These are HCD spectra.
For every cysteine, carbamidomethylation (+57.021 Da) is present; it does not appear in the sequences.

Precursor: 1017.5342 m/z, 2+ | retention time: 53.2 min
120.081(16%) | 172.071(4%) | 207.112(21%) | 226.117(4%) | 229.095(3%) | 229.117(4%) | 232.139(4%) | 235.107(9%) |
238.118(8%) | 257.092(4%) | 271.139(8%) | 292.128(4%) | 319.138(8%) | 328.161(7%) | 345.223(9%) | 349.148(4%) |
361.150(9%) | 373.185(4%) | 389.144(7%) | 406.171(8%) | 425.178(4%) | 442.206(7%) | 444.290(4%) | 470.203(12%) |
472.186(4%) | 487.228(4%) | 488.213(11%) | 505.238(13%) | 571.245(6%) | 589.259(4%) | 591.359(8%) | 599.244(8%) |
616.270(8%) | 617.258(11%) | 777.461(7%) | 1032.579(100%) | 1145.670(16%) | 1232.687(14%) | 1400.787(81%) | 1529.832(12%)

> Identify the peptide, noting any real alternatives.
- SFGNVEPASLPSASVFVLGR (prob. 99%)

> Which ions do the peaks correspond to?
immonium F at 120.081; int(GN) at 172.071; a2 at 207.112; int(VE) at 229.117; y2 at 232.139; b2 at 235.107; int(GNV) at 271.139; b3 at 292.128; int(FGN) at 319.138; y3 at 345.223; b4-NH3 at 389.144; b4 at 406.171; y4 at 444.290; b5-H2O at 487.228; b5-NH3 at 488.213; b5 at 505.238; y5 at 591.359; b6-H2O at 616.270; b6-NH3 at 617.258; y7 at 777.461; y10 at 1032.579; y11 at 1145.670; y12 at 1232.687; y14 at 1400.787; y15 at 1529.832